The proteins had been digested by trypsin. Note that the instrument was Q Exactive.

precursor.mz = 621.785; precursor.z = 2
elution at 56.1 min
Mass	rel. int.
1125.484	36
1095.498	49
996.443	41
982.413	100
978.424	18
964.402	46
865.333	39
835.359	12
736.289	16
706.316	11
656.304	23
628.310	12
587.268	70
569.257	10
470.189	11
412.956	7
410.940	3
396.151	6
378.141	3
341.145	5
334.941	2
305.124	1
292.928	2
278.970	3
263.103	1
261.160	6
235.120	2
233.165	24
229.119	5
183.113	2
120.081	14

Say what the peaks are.
587.268 → y6+
982.413 → y9+
1095.498 → y10+
261.160 → b2+
656.304 → b5+
996.443 → b9+
1125.484 → b10+
229.119 → y2-H2O+
569.257 → y6-H2O+
706.316 → y7-H2O+
835.359 → y8-H2O+
964.402 → y9-H2O+
978.424 → b9-H2O+
233.165 → a2+
628.310 → a5+
235.120 → HP internal
341.145 → PGGE internal
378.141 → EEH-H2O internal
396.151 → EEH internal
470.189 → PGGEE internal
120.081 → F immonium

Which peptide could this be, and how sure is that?
FLEEHPGGEEV 99%

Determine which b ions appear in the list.
b2, b5, b9 and b10.

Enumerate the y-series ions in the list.
y6, y9 and y10.